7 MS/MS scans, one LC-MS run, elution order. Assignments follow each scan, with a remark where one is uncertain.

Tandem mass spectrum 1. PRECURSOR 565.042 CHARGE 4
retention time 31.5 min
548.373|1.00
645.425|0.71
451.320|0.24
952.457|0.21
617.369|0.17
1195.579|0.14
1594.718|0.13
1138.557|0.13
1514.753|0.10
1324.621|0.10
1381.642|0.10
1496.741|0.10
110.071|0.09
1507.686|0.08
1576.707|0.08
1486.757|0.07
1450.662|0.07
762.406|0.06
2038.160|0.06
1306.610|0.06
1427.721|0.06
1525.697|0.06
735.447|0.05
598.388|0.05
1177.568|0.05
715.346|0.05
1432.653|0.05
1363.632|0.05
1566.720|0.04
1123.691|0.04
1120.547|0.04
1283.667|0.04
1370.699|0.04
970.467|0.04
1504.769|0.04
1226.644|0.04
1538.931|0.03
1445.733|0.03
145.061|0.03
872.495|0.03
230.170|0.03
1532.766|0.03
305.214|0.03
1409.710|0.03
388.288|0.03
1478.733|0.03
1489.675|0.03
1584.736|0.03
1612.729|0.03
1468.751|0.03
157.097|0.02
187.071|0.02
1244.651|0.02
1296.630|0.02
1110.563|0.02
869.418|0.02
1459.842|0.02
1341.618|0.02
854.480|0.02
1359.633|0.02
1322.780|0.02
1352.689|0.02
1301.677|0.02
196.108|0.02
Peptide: [+304.2071]-SRS[+79.9663]PGTPAGEGSGSPPK[+304.2071] (95%)
Peak assignments:
548.373|1.00 [y2]
645.425|0.71 [y3]
451.320|0.24 [y1]
952.457|0.21 [b6-H2O]
617.369|0.17 [b3-H3PO4]
1195.579|0.14 [b9]
1594.718|0.13 [b14-H2O]
1138.557|0.13 [b8]
1514.753|0.10 [b14-H3PO4]
1324.621|0.10 [b10]
1381.642|0.10 [b11]
1496.741|0.10 [none]
110.071|0.09 [none]
1507.686|0.08 [b13-H2O]
1576.707|0.08 [none]
1486.757|0.07 [none]
1450.662|0.07 [b12-H2O]
762.406|0.06 [none]
2038.160|0.06 [none]
1306.610|0.06 [b10-H2O]
1427.721|0.06 [b13-H3PO4]
1525.697|0.06 [b13]
735.447|0.05 [none]
598.388|0.05 [none]
1177.568|0.05 [b9-H2O]
715.346|0.05 [b3]
1432.653|0.05 [none]
1363.632|0.05 [b11-H2O]
1566.720|0.04 [none]
1123.691|0.04 [none]
1120.547|0.04 [b8-H2O]
1283.667|0.04 [b11-H3PO4]
1370.699|0.04 [b12-H3PO4]
970.467|0.04 [b6]
1504.769|0.04 [none]
1226.644|0.04 [b10-H3PO4]
1538.931|0.03 [none]
1445.733|0.03 [none]
145.061|0.03 [internal GS]
872.495|0.03 [b6-H3PO4]
230.170|0.03 [none]
1532.766|0.03 [none]
305.214|0.03 [whole tag]
1409.710|0.03 [none]
388.288|0.03 [none]
1478.733|0.03 [none]
1489.675|0.03 [none]
1584.736|0.03 [a14]
1612.729|0.03 [b14]
1468.751|0.03 [none]
157.097|0.02 [none]
187.071|0.02 [internal GE]
1244.651|0.02 [none]
1296.630|0.02 [a10]
1110.563|0.02 [a8]
869.418|0.02 [b5]
1459.842|0.02 [none]
1341.618|0.02 [none]
854.480|0.02 [none]
1359.633|0.02 [none]
1322.780|0.02 [none]
1352.689|0.02 [none]
1301.677|0.02 [none]
196.108|0.02 [none]

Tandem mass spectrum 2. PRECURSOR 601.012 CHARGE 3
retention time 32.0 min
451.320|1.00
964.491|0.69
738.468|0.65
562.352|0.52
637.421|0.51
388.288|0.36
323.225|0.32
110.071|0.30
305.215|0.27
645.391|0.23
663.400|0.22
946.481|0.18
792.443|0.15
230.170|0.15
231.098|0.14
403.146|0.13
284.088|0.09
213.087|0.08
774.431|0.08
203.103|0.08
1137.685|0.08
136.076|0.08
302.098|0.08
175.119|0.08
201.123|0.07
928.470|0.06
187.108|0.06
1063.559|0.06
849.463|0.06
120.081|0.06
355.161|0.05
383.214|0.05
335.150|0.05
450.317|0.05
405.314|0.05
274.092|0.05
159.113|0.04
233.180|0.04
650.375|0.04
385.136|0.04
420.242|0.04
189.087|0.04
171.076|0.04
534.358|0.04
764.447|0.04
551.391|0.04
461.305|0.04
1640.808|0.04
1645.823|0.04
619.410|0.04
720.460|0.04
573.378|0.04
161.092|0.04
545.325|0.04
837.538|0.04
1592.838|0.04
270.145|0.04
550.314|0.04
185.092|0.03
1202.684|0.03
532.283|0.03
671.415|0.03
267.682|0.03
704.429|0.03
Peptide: K[+304.2071]ETEGDVTSVK[+304.2071] (95%)
Peak assignments:
451.320|1.00 [y1]
964.491|0.69 [b6]
738.468|0.65 [y4]
562.352|0.52 [b2]
637.421|0.51 [y3]
388.288|0.36 [none]
323.225|0.32 [none]
110.071|0.30 [none]
305.215|0.27 [whole tag]
645.391|0.23 [b3-H2O]
663.400|0.22 [b3]
946.481|0.18 [b6-H2O]
792.443|0.15 [b4]
230.170|0.15 [none]
231.098|0.14 [internal ET]
403.146|0.13 [internal TEGD]
284.088|0.09 [internal EGD-H2O]
213.087|0.08 [internal ET-H2O]
774.431|0.08 [b4-H2O]
203.103|0.08 [internal ET-CO]
1137.685|0.08 [none]
136.076|0.08 [none]
302.098|0.08 [internal EGD]
175.119|0.08 [none]
201.123|0.07 [internal VT]
928.470|0.06 [none]
187.108|0.06 [internal SV]
1063.559|0.06 [b7]
849.463|0.06 [b5]
120.081|0.06 [none]
355.161|0.05 [none]
383.214|0.05 [none]
335.150|0.05 [none]
450.317|0.05 [none]
405.314|0.05 [a1]
274.092|0.05 [none]
159.113|0.04 [internal SV-CO]
233.180|0.04 [none]
650.375|0.04 [none]
385.136|0.04 [none]
420.242|0.04 [none]
189.087|0.04 [internal TS]
171.076|0.04 [internal TS-H2O]
534.358|0.04 [a2]
764.447|0.04 [a4]
551.391|0.04 [none]
461.305|0.04 [none]
1640.808|0.04 [none]
1645.823|0.04 [none]
619.410|0.04 [y3-H2O]
720.460|0.04 [y4-H2O]
573.378|0.04 [none]
161.092|0.04 [internal TS-CO]
545.325|0.04 [b2-NH3]
837.538|0.04 [y5]
1592.838|0.04 [none]
270.145|0.04 [none]
550.314|0.04 [none]
185.092|0.03 [none]
1202.684|0.03 [none]
532.283|0.03 [b7²⁺]
671.415|0.03 [none]
267.682|0.03 [none]
704.429|0.03 [none]

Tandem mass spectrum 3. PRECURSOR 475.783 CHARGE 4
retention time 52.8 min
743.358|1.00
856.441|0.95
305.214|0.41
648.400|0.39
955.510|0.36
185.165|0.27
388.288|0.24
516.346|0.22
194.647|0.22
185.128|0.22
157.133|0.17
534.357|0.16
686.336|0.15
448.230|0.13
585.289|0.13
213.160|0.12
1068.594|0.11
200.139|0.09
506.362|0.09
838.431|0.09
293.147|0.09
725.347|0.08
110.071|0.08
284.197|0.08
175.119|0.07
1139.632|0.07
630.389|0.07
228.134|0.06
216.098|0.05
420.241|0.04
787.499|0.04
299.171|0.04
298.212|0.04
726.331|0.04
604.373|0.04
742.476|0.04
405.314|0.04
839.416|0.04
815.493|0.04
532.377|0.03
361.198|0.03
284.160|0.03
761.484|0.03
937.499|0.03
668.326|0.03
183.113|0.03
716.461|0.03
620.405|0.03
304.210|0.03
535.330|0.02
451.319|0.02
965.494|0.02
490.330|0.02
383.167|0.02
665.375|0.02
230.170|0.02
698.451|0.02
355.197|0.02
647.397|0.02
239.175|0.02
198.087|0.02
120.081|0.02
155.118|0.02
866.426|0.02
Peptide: [+304.2071]-KTNLALVIGTHSWR (70%); alternatively K[+304.2071]TNLALVIGTHSWR (30%)
The peaks do not settle the modification site.
Peak assignments, taking the likeliest candidate:
743.358|1.00 [y6]
856.441|0.95 [y7]
305.214|0.41 [whole tag]
648.400|0.39 [b3]
955.510|0.36 [y8]
185.165|0.27 [internal LV-CO]
388.288|0.24 [none]
516.346|0.22 [b2-H2O]
194.647|0.22 [none]
185.128|0.22 [internal LA]
157.133|0.17 [internal LA-CO]
534.357|0.16 [b2]
686.336|0.15 [y5]
448.230|0.13 [y3]
585.289|0.13 [y4]
213.160|0.12 [internal LV]
1068.594|0.11 [y9]
200.139|0.09 [internal NL-CO]
506.362|0.09 [a2]
838.431|0.09 [y7-H2O]
293.147|0.09 [y4²⁺]
725.347|0.08 [y6-H2O]
110.071|0.08 [imm H]
284.197|0.08 [internal ALV]
175.119|0.07 [y1]
1139.632|0.07 [y10]
630.389|0.07 [b3-H2O]
228.134|0.06 [internal NL]
216.098|0.05 [internal TN]
420.241|0.04 [none]
787.499|0.04 [none]
299.171|0.04 [internal NLA]
298.212|0.04 [internal LAL]
726.331|0.04 [y6-NH3]
604.373|0.04 [none]
742.476|0.04 [none]
405.314|0.04 [a1]
839.416|0.04 [y7-NH3]
815.493|0.04 [b5-NH3]
532.377|0.03 [none]
361.198|0.03 [y2]
284.160|0.03 [none]
761.484|0.03 [b4]
937.499|0.03 [y8-H2O]
668.326|0.03 [y5-H2O]
183.113|0.03 [none]
716.461|0.03 [none]
620.405|0.03 [a3]
304.210|0.03 [none]
535.330|0.02 [none]
451.319|0.02 [none]
965.494|0.02 [none]
490.330|0.02 [none]
383.167|0.02 [internal GTHS]
665.375|0.02 [none]
230.170|0.02 [none]
698.451|0.02 [none]
355.197|0.02 [none]
647.397|0.02 [none]
239.175|0.02 [none]
198.087|0.02 [internal TN-H2O]
120.081|0.02 [none]
155.118|0.02 [none]
866.426|0.02 [none]

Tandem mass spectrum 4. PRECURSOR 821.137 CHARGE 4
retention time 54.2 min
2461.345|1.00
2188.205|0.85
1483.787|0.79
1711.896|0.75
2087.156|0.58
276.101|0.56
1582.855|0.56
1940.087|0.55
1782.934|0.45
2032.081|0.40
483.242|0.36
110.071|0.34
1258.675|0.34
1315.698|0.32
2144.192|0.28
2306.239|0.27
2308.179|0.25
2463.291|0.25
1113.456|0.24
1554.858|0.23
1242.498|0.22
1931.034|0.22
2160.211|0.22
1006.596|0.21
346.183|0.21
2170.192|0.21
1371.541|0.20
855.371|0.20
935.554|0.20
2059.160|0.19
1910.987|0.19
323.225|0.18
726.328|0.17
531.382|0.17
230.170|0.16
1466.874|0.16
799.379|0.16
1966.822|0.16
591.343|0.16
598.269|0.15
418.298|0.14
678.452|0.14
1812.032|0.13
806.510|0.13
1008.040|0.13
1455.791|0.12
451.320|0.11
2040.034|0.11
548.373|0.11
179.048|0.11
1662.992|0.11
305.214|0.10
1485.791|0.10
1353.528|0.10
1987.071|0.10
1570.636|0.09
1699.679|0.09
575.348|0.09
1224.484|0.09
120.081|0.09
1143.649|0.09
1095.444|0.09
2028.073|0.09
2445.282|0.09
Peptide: [+304.2071]-LLFQEAHN[+0.9840]GPAVEAQEEEEEQDHGGGR (99%)
Peak assignments:
2461.345|1.00 [none]
2188.205|0.85 [none]
1483.787|0.79 [b11]
1711.896|0.75 [b13]
2087.156|0.58 [none]
276.101|0.56 [none]
1582.855|0.56 [b12]
1940.087|0.55 [none]
1782.934|0.45 [b14]
2032.081|0.40 [none]
483.242|0.36 [y5]
110.071|0.34 [imm H]
1258.675|0.34 [b8]
1315.698|0.32 [b9]
2144.192|0.28 [none]
2306.239|0.27 [none]
2308.179|0.25 [none]
2463.291|0.25 [none]
1113.456|0.24 [y10]
1554.858|0.23 [a12]
1242.498|0.22 [y11]
1931.034|0.22 [none]
2160.211|0.22 [none]
1006.596|0.21 [b6]
346.183|0.21 [y4]
2170.192|0.21 [none]
1371.541|0.20 [y12]
855.371|0.20 [y8]
935.554|0.20 [b5]
2059.160|0.19 [none]
1910.987|0.19 [b15]
323.225|0.18 [none]
726.328|0.17 [y7]
531.382|0.17 [b2]
230.170|0.16 [none]
1466.874|0.16 [none]
799.379|0.16 [none]
1966.822|0.16 [y18]
591.343|0.16 [none]
598.269|0.15 [y6]
418.298|0.14 [b1]
678.452|0.14 [b3]
1812.032|0.13 [none]
806.510|0.13 [b4]
1008.040|0.13 [none]
1455.791|0.12 [a11]
451.320|0.11 [none]
2040.034|0.11 [b16]
548.373|0.11 [none]
179.048|0.11 [none]
1662.992|0.11 [none]
305.214|0.10 [whole tag]
1485.791|0.10 [none]
1353.528|0.10 [y12-H2O]
1987.071|0.10 [none]
1570.636|0.09 [y14]
1699.679|0.09 [y15]
575.348|0.09 [none]
1224.484|0.09 [y11-H2O]
120.081|0.09 [imm F]
1143.649|0.09 [b7]
1095.444|0.09 [y10-H2O]
2028.073|0.09 [none]
2445.282|0.09 [none]

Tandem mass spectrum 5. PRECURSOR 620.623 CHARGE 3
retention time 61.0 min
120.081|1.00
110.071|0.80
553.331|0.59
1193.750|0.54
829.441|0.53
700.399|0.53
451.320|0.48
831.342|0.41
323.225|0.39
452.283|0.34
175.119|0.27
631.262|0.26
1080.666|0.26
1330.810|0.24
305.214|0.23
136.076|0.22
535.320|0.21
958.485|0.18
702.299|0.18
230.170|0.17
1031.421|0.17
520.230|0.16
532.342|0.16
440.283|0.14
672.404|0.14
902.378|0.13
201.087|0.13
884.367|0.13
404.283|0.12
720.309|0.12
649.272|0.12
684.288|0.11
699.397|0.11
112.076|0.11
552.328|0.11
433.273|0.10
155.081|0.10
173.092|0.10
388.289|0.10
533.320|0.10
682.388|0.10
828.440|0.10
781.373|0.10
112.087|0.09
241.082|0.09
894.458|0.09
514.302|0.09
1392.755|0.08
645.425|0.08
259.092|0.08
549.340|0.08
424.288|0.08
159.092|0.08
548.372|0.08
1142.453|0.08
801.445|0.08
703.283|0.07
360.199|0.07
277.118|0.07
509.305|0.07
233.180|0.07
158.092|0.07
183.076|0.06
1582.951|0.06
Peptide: unassigned

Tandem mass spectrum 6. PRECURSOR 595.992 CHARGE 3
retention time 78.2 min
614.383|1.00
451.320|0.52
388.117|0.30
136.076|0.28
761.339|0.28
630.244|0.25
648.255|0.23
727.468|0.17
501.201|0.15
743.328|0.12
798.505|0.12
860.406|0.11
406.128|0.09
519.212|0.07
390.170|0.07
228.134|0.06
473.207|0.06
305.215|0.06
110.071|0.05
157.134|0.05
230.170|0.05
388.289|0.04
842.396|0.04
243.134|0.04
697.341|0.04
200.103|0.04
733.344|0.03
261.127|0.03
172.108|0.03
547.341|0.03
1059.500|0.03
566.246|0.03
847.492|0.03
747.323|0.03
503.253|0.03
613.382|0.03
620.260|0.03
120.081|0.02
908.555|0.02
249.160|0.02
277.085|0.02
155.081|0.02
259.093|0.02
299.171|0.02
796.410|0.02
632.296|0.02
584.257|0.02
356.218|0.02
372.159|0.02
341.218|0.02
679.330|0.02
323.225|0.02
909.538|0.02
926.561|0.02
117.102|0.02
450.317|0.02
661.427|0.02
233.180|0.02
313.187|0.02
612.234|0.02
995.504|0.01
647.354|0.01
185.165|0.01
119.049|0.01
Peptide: EEM[+15.9949]LEIVQAIYK[+304.2071] (99%)
Peak assignments:
614.383|1.00 [y2]
451.320|0.52 [y1]
388.117|0.30 [b3-H2O]
136.076|0.28 [imm Y]
761.339|0.28 [b6]
630.244|0.25 [b5-H2O]
648.255|0.23 [b5]
727.468|0.17 [y3]
501.201|0.15 [b4-H2O]
743.328|0.12 [b6-H2O]
798.505|0.12 [y4]
860.406|0.11 [b7]
406.128|0.09 [b3]
519.212|0.07 [b4]
390.170|0.07 [internal EM[+15.9949]L]
228.134|0.06 [internal VQ]
473.207|0.06 [none]
305.215|0.06 [whole tag]
110.071|0.05 [none]
157.134|0.05 [none]
230.170|0.05 [none]
388.289|0.04 [none]
842.396|0.04 [b7-H2O]
243.134|0.04 [internal LE]
697.341|0.04 [b6-CH4SO]
200.103|0.04 [internal QA]
733.344|0.03 [a6]
261.127|0.03 [internal M[+15.9949]L]
172.108|0.03 [internal QA-CO]
547.341|0.03 [none]
1059.500|0.03 [b9]
566.246|0.03 [none]
847.492|0.03 [none]
747.323|0.03 [none]
503.253|0.03 [internal M[+15.9949]LEI]
613.382|0.03 [none]
620.260|0.03 [a5]
120.081|0.02 [none]
908.555|0.02 [none]
249.160|0.02 [none]
277.085|0.02 [internal EM[+15.9949]]
155.081|0.02 [none]
259.093|0.02 [b2]
299.171|0.02 [internal VQA]
796.410|0.02 [b7-CH4SO]
632.296|0.02 [none]
584.257|0.02 [b5-CH4SO]
356.218|0.02 [internal LEI]
372.159|0.02 [internal EM[+15.9949]L-H2O]
341.218|0.02 [internal IVQ]
679.330|0.02 [none]
323.225|0.02 [none]
909.538|0.02 [y5-NH3]
926.561|0.02 [y5]
117.102|0.02 [none]
450.317|0.02 [none]
661.427|0.02 [none]
233.180|0.02 [none]
313.187|0.02 [internal QAI]
612.234|0.02 [none]
995.504|0.01 [b9-CH4SO]
647.354|0.01 [none]
185.165|0.01 [none]
119.049|0.01 [none]

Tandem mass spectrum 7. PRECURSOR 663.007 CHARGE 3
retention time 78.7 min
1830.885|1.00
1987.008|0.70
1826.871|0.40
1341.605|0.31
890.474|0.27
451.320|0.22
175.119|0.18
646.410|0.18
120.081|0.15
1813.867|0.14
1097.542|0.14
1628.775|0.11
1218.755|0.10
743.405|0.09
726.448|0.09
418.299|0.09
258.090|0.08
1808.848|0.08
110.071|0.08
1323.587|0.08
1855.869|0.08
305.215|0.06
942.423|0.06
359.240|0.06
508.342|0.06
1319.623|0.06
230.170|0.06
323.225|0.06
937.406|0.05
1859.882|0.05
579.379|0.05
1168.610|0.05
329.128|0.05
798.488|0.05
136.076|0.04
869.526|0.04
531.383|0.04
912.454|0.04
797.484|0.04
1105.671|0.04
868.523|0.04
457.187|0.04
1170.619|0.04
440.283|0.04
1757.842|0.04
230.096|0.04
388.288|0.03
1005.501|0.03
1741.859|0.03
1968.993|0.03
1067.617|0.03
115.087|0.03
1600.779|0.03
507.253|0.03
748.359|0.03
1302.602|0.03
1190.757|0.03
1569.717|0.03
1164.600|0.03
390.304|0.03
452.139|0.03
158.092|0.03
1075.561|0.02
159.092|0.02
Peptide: [+304.2071]-ILDQGEDFPASELAR, carrying a sodium ion in place of a proton (+21.982 Da) at an undetermined site (90%)
Peak assignments:
1830.885|1.00 [none]
1987.008|0.70 [parent]
1826.871|0.40 [none]
1341.605|0.31 [y12]
890.474|0.27 [y8]
451.320|0.22 [none]
175.119|0.18 [y1]
646.410|0.18 [b3]
120.081|0.15 [imm F]
1813.867|0.14 [none]
1097.542|0.14 [b7]
1628.775|0.11 [b12]
1218.755|0.10 [none]
743.405|0.09 [y7]
726.448|0.09 [none]
418.299|0.09 [b1]
258.090|0.08 [none]
1808.848|0.08 [none]
110.071|0.08 [none]
1323.587|0.08 [y12-H2O]
1855.869|0.08 [none]
305.215|0.06 [whole tag]
942.423|0.06 [none]
359.240|0.06 [y3]
508.342|0.06 [none]
1319.623|0.06 [none]
230.170|0.06 [none]
323.225|0.06 [none]
937.406|0.05 [none]
1859.882|0.05 [none]
579.379|0.05 [none]
1168.610|0.05 [none]
329.128|0.05 [none]
798.488|0.05 [none]
136.076|0.04 [none]
869.526|0.04 [none]
531.383|0.04 [b2]
912.454|0.04 [none]
797.484|0.04 [none]
1105.671|0.04 [none]
868.523|0.04 [none]
457.187|0.04 [none]
1170.619|0.04 [none]
440.283|0.04 [none]
1757.842|0.04 [none]
230.096|0.04 [none]
388.288|0.03 [none]
1005.501|0.03 [y9]
1741.859|0.03 [b13]
1968.993|0.03 [none]
1067.617|0.03 [none]
115.087|0.03 [none]
1600.779|0.03 [a12]
507.253|0.03 [none]
748.359|0.03 [none]
1302.602|0.03 [none]
1190.757|0.03 [none]
1569.717|0.03 [y14]
1164.600|0.03 [none]
390.304|0.03 [a1]
452.139|0.03 [internal DQGE[+21.9819]]
158.092|0.03 [y1-NH3]
1075.561|0.02 [none]
159.092|0.02 [none]

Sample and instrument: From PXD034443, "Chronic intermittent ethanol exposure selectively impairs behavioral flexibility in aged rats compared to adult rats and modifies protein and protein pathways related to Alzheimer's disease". The biological source of the sample is Rattus norvegicus. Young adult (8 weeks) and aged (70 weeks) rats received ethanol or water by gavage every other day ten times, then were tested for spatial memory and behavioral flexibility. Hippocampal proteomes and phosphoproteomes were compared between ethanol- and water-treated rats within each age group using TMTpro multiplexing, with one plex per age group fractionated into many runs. The digesting enzyme was trypsin. MS instrument: Q Exactive HF.